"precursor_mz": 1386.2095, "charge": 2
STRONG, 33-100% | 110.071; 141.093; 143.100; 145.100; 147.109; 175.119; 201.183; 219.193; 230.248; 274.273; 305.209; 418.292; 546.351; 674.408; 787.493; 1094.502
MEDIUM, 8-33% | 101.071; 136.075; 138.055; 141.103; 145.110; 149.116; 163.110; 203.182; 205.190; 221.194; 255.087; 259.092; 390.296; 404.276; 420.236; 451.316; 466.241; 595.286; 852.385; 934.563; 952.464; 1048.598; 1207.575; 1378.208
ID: [iTRAQ8plex]-LQQLFNHTMFILEQEEYQR [0.99]
PTMs: an iTRAQ 8-plex tag on the N-terminus
Precursor error: -0.4 ppm
Explained intensity: 48%
Residues whose order the peaks leave open: H7-F10, L12-E13, Q14-E15, Y17-Q18
Explained peaks:
* 101.071 = imm Q
* 110.071 = imm H
* 136.075 = imm Y
* 175.119 = y1
* 259.092 = int(EE)
* 305.209 = tag ion
* 390.296 = a1
* 418.292 = b1
* 466.241 = y3
* 546.351 = b2
* 595.286 = y4
* 674.408 = b3
* 787.493 = b4
* 852.385 = y6
* 934.563 = b5
* 1048.598 = b6
* 1094.502 = y8
* 1207.575 = y9

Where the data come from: The sample was obtained from Homo sapiens. Tissue ground in liquid nitrogen, extracted in SDS/DTT/Tris buffer at 95 °C with sonication, tryptic digestion, iTRAQ labelling, LC-MS/MS on a Q Exactive. Sample conditions: material: uterosacral ligament connective tissue. Digestion of the proteins employed trypsin. Measurements were performed with Q Exactive as the instrument.